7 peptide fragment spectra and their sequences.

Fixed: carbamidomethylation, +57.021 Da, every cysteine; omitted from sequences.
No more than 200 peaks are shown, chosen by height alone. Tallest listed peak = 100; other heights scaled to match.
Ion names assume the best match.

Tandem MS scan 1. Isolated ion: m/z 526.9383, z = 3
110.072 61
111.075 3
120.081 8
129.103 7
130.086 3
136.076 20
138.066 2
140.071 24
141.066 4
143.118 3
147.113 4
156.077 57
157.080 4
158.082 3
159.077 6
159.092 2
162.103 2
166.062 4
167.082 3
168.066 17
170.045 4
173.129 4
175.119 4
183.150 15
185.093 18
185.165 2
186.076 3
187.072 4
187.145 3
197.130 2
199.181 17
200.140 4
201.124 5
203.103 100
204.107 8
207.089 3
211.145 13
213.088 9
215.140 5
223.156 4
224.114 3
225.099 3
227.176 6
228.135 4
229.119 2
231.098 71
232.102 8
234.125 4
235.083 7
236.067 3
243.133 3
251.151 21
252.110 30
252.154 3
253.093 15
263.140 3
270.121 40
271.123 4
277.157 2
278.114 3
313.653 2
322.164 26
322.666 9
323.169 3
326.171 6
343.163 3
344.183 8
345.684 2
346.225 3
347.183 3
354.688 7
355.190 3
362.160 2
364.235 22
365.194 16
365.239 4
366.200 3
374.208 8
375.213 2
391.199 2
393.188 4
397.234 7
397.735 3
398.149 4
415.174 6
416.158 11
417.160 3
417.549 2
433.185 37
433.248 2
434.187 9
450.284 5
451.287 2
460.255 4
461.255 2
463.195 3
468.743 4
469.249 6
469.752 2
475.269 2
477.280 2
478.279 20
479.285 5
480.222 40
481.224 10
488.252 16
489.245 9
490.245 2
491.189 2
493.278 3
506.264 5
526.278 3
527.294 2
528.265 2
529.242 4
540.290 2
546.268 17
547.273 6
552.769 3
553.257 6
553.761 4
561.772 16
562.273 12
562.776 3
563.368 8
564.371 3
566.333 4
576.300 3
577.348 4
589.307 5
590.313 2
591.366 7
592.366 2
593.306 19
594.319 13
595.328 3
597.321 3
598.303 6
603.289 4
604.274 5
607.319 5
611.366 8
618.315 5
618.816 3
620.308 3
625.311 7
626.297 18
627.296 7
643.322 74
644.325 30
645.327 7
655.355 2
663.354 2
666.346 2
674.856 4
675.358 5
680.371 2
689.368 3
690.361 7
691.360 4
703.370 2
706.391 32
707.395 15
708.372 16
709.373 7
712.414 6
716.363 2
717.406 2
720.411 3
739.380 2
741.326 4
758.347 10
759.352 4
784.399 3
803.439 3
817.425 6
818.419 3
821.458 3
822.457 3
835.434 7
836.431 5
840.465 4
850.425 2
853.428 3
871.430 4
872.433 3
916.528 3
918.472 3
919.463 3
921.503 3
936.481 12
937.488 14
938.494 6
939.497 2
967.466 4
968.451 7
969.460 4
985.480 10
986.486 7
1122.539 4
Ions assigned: 156.077 y1, 270.121 y2, 433.185 y3, 546.268 y4, 643.322 y5, 322.164 y5^2, 758.347 y6, 871.430 y7, 985.480 y8, 1122.539 y9, 561.772 y9^2, 618.315 y10^2, 674.856 y11^2, 739.380 y12^2, 231.098 b2, 344.183 b3, 708.372 b6, 354.688 b6^2, 821.458 b7, 936.481 b8, 468.743 b8^2, 138.066 y1-H2O, 252.110 y2-H2O, 253.093 y2-NH3, 415.174 y3-H2O, 416.158 y3-NH3, 529.242 y4-NH3, 626.297 y5-NH3, 313.653 y5-NH3^2, 741.326 y6-NH3, 853.428 y7-H2O, 967.466 y8-H2O, 968.451 y8-NH3, 552.769 y9-H2O^2, 553.257 y9-NH3^2, 666.346 y11-NH3^2, 213.088 b2-H2O, 326.171 b3-H2O, 690.361 b6-H2O, 345.684 b6-H2O^2, 803.439 b7-H2O, 918.472 b8-H2O, 919.463 b8-NH3, 203.103 a2, 680.371 a6, 183.150 PL-CO internal, 199.181 IL-CO internal, 200.140 NI-CO internal, 201.124 ID-CO internal, 211.145 PL internal, 215.140 EI-CO internal, 223.156 LH-CO internal, 227.176 IL internal, 228.135 NI internal, 229.119 ID internal, 243.133 EI internal, 251.151 LH internal, 277.157 LY internal, 278.114 YN internal, 343.163 NID internal, 364.235 ILH internal, 365.194 LHN internal, 374.208 PLY internal, 391.199 LYN internal, 478.279 ILHN internal, 480.222 HNID internal, 488.252 PLYN internal, 493.278 EILH internal, 110.072 immonium H, 136.076 immonium Y, 111.075 immonium H iso1, 157.080 y1 iso1, 204.107 a2 iso1, 232.102 b2 iso1, 252.154 LH internal iso1, 271.123 y2 iso1, 322.666 y5^2 iso1, 323.169 y5^2 iso2, 355.190 b6^2 iso1, 365.239 ILH internal iso1, 366.200 LHN internal iso1, 375.213 PLY internal iso1, 417.160 y3-NH3 iso1, 434.187 y3 iso1, 479.285 ILHN internal iso1, 481.224 HNID internal iso1, 547.273 y4 iso1, 553.761 y9-NH3^2 iso1, 562.273 y9^2 iso1, 562.776 y9^2 iso2, 618.816 y10^2 iso1, 627.296 y5-NH3 iso1, 644.325 y5 iso1, 645.327 y5 iso2, 675.358 y11^2 iso1, 691.360 b6-H2O iso1, 709.373 b6 iso1, 759.352 y6 iso1, 822.457 b7 iso1, 872.433 y7 iso1, 937.488 b8 iso1, 938.494 b8 iso2, 939.497 b8 iso3, 969.460 y8-NH3 iso1, 986.486 y8 iso1
Top candidate: TEILHNIDPLYNH, probability 0.99
Explained intensity: 72%
Bond coverage: 12 of 12

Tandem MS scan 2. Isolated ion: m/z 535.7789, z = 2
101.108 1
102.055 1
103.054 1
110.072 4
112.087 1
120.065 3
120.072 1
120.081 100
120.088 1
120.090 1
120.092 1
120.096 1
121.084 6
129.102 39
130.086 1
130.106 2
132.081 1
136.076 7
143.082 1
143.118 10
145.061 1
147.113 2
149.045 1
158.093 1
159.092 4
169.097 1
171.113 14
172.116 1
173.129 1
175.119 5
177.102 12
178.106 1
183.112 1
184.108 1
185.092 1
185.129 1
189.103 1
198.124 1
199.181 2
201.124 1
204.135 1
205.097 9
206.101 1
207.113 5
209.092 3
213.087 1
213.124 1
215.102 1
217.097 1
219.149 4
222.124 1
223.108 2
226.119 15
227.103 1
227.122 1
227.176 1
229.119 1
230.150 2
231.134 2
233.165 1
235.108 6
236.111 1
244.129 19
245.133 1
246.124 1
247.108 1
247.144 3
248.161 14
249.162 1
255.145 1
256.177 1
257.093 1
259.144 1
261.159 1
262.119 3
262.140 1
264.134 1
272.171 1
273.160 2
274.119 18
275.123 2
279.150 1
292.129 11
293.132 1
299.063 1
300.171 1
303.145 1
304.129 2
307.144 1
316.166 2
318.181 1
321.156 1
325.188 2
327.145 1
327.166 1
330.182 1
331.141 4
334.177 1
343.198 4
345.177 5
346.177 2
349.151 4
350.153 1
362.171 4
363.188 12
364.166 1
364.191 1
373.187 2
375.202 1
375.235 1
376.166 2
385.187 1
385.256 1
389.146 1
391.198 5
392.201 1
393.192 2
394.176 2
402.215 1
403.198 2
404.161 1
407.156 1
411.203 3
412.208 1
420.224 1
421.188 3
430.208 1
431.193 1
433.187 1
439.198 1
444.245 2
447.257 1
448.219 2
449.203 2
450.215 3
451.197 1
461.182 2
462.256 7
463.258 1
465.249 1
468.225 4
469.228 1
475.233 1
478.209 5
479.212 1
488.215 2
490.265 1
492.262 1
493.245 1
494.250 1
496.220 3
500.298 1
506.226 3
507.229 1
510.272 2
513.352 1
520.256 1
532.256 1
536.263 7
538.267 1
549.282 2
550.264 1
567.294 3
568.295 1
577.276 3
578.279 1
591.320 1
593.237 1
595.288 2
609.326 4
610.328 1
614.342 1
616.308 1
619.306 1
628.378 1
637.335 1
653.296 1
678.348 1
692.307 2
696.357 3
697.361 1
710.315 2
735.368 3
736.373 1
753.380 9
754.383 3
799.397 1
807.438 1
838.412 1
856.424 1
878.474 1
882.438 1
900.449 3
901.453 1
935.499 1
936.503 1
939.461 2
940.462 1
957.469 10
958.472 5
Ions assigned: 120.065 y1, 248.161 y2, 363.188 y3, 462.256 y4, 609.326 y5, 696.357 y6, 753.380 y7, 900.449 y8, 957.469 y9, 171.113 b2, 318.181 b3, 375.202 b4, 102.055 y1-H2O, 230.150 y2-H2O, 231.134 y2-NH3, 345.177 y3-H2O, 444.245 y4-H2O, 591.320 y5-H2O, 678.348 y6-H2O, 735.368 y7-H2O, 882.438 y8-H2O, 939.461 y9-H2O, 300.171 b3-H2O, 143.118 a2, 145.061 GS internal, 177.102 GF-CO internal, 205.097 GF internal, 207.113 SF-CO internal, 215.102 VD internal, 217.097 SF-H2O internal, 219.149 FV-CO internal, 235.108 SF internal, 244.129 DK internal, 247.144 FV internal, 262.119 GFG internal, 274.119 FGS-H2O internal, 292.129 FGS internal, 316.166 SFV-H2O internal, 334.177 SFV internal, 343.198 VDK internal, 349.151 GFGS internal, 362.171 FVD internal, 391.198 GSFV internal, 439.198 FGSF internal, 449.203 SFVD internal, 490.265 FVDK internal, 101.108 immonium K, 120.081 immonium F, 172.116 b2 iso1, 178.106 GF-CO internal iso1, 206.101 GF internal iso1, 236.111 SF internal iso1, 245.133 DK internal iso1, 249.162 y2 iso1, 275.123 FGS-H2O internal iso1, 293.132 FGS internal iso1, 346.177 y3-H2O iso1, 350.153 GFGS internal iso1, 364.191 y3 iso1, 392.201 GSFV internal iso1, 463.258 y4 iso1, 610.328 y5 iso1, 697.361 y6 iso1, 736.373 y7-H2O iso1, 754.383 y7 iso1, 901.453 y8 iso1, 940.462 y9-H2O iso1, 958.472 y9 iso1
Top candidate: IGFGSFVDKT, probability 0.99
Explained intensity: 61%
Bond coverage: 9 of 9

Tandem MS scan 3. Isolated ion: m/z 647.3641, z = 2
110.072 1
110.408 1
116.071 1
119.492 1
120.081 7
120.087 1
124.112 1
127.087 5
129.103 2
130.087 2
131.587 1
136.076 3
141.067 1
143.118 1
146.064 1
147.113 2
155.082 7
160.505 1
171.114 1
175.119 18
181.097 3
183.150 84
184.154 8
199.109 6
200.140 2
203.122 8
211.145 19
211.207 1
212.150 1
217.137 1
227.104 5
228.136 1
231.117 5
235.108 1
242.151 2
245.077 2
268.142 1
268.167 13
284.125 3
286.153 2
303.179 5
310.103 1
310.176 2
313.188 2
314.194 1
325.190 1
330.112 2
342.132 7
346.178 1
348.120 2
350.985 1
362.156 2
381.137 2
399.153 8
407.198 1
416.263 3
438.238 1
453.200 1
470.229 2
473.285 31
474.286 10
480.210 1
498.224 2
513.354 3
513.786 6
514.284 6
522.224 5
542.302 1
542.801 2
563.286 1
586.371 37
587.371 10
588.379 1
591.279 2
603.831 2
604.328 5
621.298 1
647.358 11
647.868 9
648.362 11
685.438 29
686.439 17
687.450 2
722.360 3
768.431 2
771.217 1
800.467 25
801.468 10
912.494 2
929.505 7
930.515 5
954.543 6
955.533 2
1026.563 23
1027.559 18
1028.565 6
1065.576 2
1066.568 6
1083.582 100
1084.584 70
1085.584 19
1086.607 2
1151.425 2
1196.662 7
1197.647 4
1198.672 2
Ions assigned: 175.119 y1, 303.179 y2, 416.263 y3, 473.285 y4, 586.371 y5, 685.438 y6, 800.467 y7, 929.505 y8, 1026.563 y9, 513.786 y9^2, 1083.582 y10, 1196.662 y11, 211.145 b2, 268.167 b3, 286.153 y2-NH3, 1065.576 y10-H2O, 591.279 b6-H2O, 183.150 a2, 127.087 GP-CO internal, 143.118 IG-CO internal, 155.082 GP internal, 171.114 IG internal, 199.109 PE-CO internal, 227.104 PE internal, 242.151 LQ internal, 245.077 ED internal, 284.125 GPE internal, 342.132 PED internal, 399.153 GPED internal, 184.154 a2 iso1, 212.150 b2 iso1, 474.286 y4 iso1, 514.284 y9^2 iso1, 587.371 y5 iso1, 588.379 y5 iso2, 686.439 y6 iso1, 801.468 y7 iso1, 930.515 y8 iso1, 1027.559 y9 iso1, 1028.565 y9 iso2, 1084.584 y10 iso1, 1085.584 y10 iso2
Top candidate: PIGPEDVLGLQR, probability 0.99
Explained intensity: 80%
Bond coverage: 11 of 11

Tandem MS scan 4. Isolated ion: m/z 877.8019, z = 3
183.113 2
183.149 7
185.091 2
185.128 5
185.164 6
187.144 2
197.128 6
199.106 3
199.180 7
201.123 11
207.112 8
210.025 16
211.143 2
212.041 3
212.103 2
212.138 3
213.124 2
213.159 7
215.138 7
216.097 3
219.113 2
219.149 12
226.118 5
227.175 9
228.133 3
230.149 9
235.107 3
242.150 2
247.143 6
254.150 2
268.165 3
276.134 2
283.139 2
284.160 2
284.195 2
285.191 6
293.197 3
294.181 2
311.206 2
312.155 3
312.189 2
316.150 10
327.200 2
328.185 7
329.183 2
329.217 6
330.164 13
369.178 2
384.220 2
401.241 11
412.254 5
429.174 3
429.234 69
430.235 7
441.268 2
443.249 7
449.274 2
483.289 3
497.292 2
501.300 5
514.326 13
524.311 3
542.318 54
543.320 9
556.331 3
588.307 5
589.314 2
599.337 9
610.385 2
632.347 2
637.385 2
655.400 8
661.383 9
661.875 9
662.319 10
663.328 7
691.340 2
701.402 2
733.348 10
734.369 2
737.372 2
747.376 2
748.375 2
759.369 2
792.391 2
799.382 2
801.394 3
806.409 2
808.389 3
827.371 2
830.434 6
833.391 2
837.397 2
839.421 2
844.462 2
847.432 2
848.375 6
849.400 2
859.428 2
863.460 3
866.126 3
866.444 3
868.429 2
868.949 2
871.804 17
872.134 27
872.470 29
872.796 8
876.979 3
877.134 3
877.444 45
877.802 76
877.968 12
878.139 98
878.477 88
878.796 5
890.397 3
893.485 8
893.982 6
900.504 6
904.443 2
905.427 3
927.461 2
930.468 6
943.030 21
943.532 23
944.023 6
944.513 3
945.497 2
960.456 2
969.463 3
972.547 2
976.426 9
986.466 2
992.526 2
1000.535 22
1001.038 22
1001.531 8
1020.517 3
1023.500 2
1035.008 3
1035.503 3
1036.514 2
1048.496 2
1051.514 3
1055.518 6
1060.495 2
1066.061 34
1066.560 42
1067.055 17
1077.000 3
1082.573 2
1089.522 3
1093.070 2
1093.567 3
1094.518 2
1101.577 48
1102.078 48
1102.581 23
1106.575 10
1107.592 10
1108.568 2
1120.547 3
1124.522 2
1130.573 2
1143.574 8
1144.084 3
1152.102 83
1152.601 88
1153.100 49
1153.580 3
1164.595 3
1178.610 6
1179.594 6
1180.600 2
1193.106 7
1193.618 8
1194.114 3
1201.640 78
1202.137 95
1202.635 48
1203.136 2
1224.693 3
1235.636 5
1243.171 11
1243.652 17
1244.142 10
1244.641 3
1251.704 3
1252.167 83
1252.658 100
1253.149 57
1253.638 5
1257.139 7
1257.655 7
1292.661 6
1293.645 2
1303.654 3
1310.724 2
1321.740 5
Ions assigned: 927.461 y9, 1055.518 y10, 893.485 y16^2, 943.030 y17^2, 1000.535 y18^2, 1066.061 y19^2, 1101.577 y20^2, 1152.102 y21^2, 1201.640 y22^2, 1252.167 y23^2, 230.149 b2, 329.217 b3, 501.300 b5, 632.347 b6, 747.376 b7, 945.497 b9, 1108.568 b10, 1179.594 b11, 1093.070 y20-NH3^2, 1143.574 y21-NH3^2, 1193.106 y22-NH3^2, 1243.171 y23-H2O^2, 1243.652 y23-NH3^2, 212.138 b2-H2O, 213.124 b2-NH3, 311.206 b3-H2O, 312.189 b3-NH3, 412.254 b4-H2O, 483.289 b5-H2O, 242.150 b5-H2O^2, 844.462 b15-NH3^2, 871.804 precursor-H2O^3, 877.802 precursor^3, 183.113 TV-H2O internal, 185.128 AL internal, 187.144 TL-CO internal, 197.128 TL-H2O internal, 201.123 TV internal, 207.112 YA-CO internal, 215.138 TL internal, 235.107 YA internal, 872.134 precursor-H2O^3 iso1, 872.470 precursor-H2O^3 iso2, 878.139 precursor^3 iso1, 878.477 precursor^3 iso2, 893.982 y16^2 iso1, 943.532 y17^2 iso1, 1001.038 y18^2 iso1, 1001.531 y18^2 iso2, 1066.560 y19^2 iso1, 1067.055 y19^2 iso2, 1093.567 y20-NH3^2 iso1, 1102.078 y20^2 iso1, 1102.581 y20^2 iso2, 1144.084 y21-NH3^2 iso1, 1152.601 y21^2 iso1, 1153.100 y21^2 iso2, 1180.600 b11 iso1, 1202.137 y22^2 iso1, 1202.635 y22^2 iso2, 1203.136 y22^2 iso3, 1252.658 y23^2 iso1, 1253.149 y23^2 iso2
Top candidate: KTVTAMDVVYALKRQGRTLYGFGG, probability 0.90
Explained intensity: 67%
Bond coverage: 13 of 23

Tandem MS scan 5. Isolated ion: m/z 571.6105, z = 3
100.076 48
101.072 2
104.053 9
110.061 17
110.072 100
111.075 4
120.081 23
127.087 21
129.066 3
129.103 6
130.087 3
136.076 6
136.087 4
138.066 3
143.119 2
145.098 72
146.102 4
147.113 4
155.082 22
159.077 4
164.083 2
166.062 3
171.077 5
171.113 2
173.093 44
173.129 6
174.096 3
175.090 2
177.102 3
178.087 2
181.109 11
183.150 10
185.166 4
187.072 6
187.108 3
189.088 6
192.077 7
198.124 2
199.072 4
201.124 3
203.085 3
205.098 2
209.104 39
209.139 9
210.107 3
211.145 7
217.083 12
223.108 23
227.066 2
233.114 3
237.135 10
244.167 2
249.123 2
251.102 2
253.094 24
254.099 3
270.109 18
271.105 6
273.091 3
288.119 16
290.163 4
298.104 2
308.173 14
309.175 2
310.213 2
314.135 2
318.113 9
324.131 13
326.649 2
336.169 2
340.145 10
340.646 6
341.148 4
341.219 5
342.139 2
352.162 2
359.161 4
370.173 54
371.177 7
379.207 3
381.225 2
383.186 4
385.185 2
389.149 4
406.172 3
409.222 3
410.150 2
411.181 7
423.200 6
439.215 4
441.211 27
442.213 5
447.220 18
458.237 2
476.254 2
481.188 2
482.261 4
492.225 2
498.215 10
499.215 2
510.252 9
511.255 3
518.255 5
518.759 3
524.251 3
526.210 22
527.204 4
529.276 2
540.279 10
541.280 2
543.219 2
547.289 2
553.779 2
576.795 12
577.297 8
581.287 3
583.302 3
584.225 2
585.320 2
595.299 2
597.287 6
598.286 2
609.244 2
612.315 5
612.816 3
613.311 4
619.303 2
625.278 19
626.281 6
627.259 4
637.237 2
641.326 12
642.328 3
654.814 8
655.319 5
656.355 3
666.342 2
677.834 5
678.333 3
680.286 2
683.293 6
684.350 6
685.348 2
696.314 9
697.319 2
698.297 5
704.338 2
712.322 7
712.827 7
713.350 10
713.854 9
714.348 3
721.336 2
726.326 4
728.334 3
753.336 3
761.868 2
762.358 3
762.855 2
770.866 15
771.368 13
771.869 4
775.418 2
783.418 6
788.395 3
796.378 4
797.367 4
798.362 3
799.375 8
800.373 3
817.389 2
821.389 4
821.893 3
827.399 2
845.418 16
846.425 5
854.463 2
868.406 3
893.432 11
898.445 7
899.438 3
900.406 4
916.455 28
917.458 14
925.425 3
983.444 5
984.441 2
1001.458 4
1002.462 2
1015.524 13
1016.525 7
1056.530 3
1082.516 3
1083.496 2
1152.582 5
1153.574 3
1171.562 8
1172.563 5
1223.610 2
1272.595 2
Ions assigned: 233.114 y2, 370.173 y3, 441.211 y4, 540.279 y5, 641.326 y6, 788.395 y7, 845.418 y8, 916.455 y9, 1015.524 y10, 1152.582 y11, 576.795 y11^2, 1223.610 y12, 612.315 y12^2, 677.834 y13^2, 713.350 y14^2, 770.866 y15^2, 821.389 y16^2, 173.093 b2, 288.119 b3, 359.161 b4, 698.297 b7, 797.367 b8, 868.406 b9, 925.425 b10, 100.076 y1-H2O, 352.162 y3-H2O, 423.200 y4-H2O, 827.399 y8-H2O, 898.445 y9-H2O, 761.868 y15-H2O^2, 155.082 b2-H2O, 270.109 b3-H2O, 543.219 b6-H2O, 680.286 b7-H2O, 145.098 a2, 101.072 AG-CO internal, 129.066 AG internal, 143.119 VA-CO internal, 159.077 DA-CO internal, 171.113 VA internal, 173.129 TV-CO internal, 175.090 AM-CO internal, 177.102 GF-CO internal, 181.109 AH-CO internal, 187.072 DA internal, 189.088 TD-CO internal, 199.072 TD-H2O internal, 201.124 TV internal, 203.085 AM internal, 205.098 GF internal, 209.104 AH internal, 209.139 HV-CO internal, 217.083 TD internal, 237.135 HV internal, 249.123 FT internal, 253.094 HD internal, 308.173 AHV internal, 318.113 DAM internal, 324.131 AHD internal, 340.145 MAH internal, 379.207 AHVA internal, 389.149 DAMA internal, 409.222 TVAH internal, 411.181 AMAH internal, 439.215 MAHV internal, 104.053 immonium M, 110.072 immonium H, 120.081 immonium F, 111.075 immonium H iso1, 146.102 a2 iso1, 174.096 b2 iso1, 210.107 AH internal iso1, 254.099 HD internal iso1, 309.175 AHV internal iso1, 341.148 MAH internal iso1, 371.177 y3 iso1, 442.213 y4 iso1, 541.280 y5 iso1, 577.297 y11^2 iso1, 612.816 y12^2 iso1, 642.328 y6 iso1, 678.333 y13^2 iso1, 713.854 y14^2 iso1, 771.368 y15^2 iso1, 771.869 y15^2 iso2, 821.893 y16^2 iso1, 846.425 y8 iso1, 917.458 y9 iso1, 1016.525 y10 iso1
Top candidate: ATDAMAHVAGFTVAHDV, probability 0.99
Explained intensity: 65%
Bond coverage: 15 of 16

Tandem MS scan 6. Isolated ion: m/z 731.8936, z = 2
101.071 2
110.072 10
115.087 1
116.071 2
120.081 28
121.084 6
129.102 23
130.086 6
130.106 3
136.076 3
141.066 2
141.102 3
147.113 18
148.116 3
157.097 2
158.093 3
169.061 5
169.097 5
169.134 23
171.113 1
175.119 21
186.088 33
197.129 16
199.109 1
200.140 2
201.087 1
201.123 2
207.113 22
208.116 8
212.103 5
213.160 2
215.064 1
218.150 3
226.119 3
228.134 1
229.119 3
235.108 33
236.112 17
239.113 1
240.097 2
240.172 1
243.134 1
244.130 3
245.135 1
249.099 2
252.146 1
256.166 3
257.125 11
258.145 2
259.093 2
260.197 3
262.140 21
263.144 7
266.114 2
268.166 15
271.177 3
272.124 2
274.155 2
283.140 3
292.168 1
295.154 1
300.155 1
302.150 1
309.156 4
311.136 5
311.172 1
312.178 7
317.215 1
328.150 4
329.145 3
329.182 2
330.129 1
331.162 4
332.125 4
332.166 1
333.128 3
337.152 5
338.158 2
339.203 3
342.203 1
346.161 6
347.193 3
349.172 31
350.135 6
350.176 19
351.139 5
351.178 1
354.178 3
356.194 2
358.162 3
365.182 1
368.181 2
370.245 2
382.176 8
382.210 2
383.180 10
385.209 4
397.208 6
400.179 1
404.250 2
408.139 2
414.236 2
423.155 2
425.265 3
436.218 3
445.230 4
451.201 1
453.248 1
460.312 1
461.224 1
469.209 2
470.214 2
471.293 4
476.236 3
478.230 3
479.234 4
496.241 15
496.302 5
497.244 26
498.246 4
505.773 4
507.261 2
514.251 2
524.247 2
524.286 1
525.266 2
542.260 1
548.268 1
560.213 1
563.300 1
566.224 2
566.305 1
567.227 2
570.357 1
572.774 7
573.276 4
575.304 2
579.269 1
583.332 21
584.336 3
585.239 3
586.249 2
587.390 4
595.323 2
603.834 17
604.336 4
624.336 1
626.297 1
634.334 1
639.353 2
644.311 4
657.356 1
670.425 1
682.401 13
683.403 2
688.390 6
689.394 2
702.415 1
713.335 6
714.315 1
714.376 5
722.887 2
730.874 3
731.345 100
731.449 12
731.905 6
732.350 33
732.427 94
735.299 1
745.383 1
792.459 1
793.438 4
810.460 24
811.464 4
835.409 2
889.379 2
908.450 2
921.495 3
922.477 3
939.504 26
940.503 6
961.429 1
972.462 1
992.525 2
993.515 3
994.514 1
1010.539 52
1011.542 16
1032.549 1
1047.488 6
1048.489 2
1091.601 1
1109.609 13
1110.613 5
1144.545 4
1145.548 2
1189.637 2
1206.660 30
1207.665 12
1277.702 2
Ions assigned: 175.119 y1, 312.178 y2, 425.265 y3, 496.302 y4, 583.332 y5, 682.401 y6, 810.460 y7, 939.504 y8, 1010.539 y9, 505.773 y9^2, 1109.609 y10, 1206.660 y11, 603.834 y11^2, 1277.702 y12, 639.353 y12^2, 186.088 b2, 257.125 b3, 354.178 b4, 453.248 b5, 524.286 b6, 295.154 y2-NH3, 566.305 y5-NH3, 793.438 y7-NH3, 921.495 y8-H2O, 922.477 y8-NH3, 992.525 y9-H2O, 993.515 y9-NH3, 1091.601 y10-H2O, 1189.637 y11-NH3, 595.323 y11-NH3^2, 169.061 b2-NH3, 239.113 b3-H2O, 240.097 b3-NH3, 337.152 b4-NH3, 436.218 b5-NH3, 507.261 b6-NH3, 158.093 a2, 722.887 precursor-H2O^2, 141.102 AP-CO internal, 169.097 AP internal, 169.134 PV-CO internal, 171.113 VA internal, 197.129 PV internal, 200.140 QV-CO internal, 201.087 AE internal, 228.134 QV internal, 258.145 VSA internal, 268.166 APV internal, 283.140 NAP internal, 300.155 VAE internal, 311.136 AEQ-H2O internal, 329.145 AEQ internal, 339.203 APVA internal, 382.210 NAPV internal, 397.208 PVAE internal, 525.266 PVAEQ internal, 624.336 PVAEQV internal, 101.071 immonium Q, 110.072 immonium H, 338.158 b4-NH3 iso1, 584.336 y5 iso1, 604.336 y11^2 iso1, 683.403 y6 iso1, 811.464 y7 iso1, 940.503 y8 iso1, 994.514 y9-NH3 iso1, 1011.542 y9 iso1, 1110.613 y10 iso1, 1207.665 y11 iso1
Top candidate: ANAPVAEQVSALHR, probability 0.99
Explained intensity: 38%
Bond coverage: 12 of 13

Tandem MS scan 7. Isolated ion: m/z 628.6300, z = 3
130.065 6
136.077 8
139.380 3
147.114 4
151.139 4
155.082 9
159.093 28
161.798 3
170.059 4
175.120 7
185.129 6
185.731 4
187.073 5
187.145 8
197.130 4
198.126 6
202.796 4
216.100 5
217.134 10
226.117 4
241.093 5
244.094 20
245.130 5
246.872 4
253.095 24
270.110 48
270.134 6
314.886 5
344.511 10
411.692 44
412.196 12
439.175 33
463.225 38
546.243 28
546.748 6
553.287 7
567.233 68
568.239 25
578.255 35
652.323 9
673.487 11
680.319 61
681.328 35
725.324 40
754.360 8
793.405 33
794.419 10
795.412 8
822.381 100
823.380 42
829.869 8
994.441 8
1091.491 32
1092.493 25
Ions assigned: 175.120 y1, 463.225 y4, 578.255 y5, 725.324 y6, 822.381 y7, 411.692 y7^2, 994.441 y9, 1091.491 y10, 546.243 y10^2, 253.095 b2, 439.175 b3, 567.233 b4, 680.319 b5, 793.405 b6, 245.130 y2-NH3, 652.323 a5, 155.082 PG internal, 270.110 PGD internal, 159.093 immonium W, 412.196 y7^2 iso1, 546.748 y10^2 iso1, 568.239 b4 iso1, 681.328 b5 iso1, 823.380 y7 iso1, 1092.493 y10 iso1
Top candidate: DHWQILPGDPFDNSSR, probability 0.99
Explained intensity: 81%
Bond coverage: 11 of 15

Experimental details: This sample is of Homo sapiens origin. Ions fragmented via HCD.